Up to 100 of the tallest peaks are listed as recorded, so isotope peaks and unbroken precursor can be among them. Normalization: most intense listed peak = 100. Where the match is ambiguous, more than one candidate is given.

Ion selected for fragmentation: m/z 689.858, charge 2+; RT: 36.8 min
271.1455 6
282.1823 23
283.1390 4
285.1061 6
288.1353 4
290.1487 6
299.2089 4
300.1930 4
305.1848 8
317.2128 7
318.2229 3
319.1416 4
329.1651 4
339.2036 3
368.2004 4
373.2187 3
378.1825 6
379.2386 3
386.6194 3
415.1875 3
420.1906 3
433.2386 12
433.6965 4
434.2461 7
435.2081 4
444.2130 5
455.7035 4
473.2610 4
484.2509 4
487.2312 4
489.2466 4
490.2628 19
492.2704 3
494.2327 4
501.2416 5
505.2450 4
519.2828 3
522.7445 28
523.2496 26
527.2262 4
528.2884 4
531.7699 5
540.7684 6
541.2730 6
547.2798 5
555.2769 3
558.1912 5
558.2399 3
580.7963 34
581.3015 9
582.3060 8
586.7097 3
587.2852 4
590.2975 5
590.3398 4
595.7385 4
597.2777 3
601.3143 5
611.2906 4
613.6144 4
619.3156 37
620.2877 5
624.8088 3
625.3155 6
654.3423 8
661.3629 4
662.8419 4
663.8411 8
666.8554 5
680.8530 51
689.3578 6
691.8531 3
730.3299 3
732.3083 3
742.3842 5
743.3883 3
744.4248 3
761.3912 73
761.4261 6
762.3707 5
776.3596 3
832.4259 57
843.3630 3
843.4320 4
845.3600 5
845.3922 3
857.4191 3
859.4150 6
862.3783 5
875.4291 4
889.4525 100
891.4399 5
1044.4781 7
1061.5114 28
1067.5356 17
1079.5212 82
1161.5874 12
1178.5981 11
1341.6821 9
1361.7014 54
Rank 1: LSVW[+3.9949]GAAAWQSAK (probable)
PTMs: oxidation to kynurenine on W4 | Theoretical neutral mass: 1377.7041 Da | Explained intensity: 57% | Cleavages seen: 9 of 12 | Protein match: TonB-dependent receptor (CCNA_01859, A0A0H3C8C8) | Location: 546-558 | Neutral mass: 1377.701 Da | Order taken from the database: L1-S2, A12-K13
Fragment matches: y9 = 889.4525 | y10 = 1079.5212 | y7 = 761.3912 | y8 = 832.4259 | precursor-H2O²⁺ = 680.8530 | y5 = 619.3156 | y11-H2O²⁺ = 580.7963 | y10-H2O = 1061.5114 | b3-H2O = 282.1823 | b4 = 490.2628 | b11 = 1161.5874 | y4 = 433.2386 | y11 = 1178.5981 | y11-H2O²⁺ 13C = 581.3015 | y3 = 305.1848 | y4 13C = 434.2461 | int. VW[+3.9949] = 290.1487 | y5-H2O = 601.3143 | b5 = 547.2798 | b8-H2O = 742.3842 | b3 = 300.1930 | int. W[+3.9949]GA = 319.1416 | y12-NH3²⁺ = 624.8088 | b8-H2O 13C = 743.3883

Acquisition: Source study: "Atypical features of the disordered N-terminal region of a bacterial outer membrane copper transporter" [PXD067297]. The material is from Caulobacter vibrioides NA1000. The sample: strain: NA1000; medium: PYE. Cleaved with trypsin. Recorded on timsTOF Pro.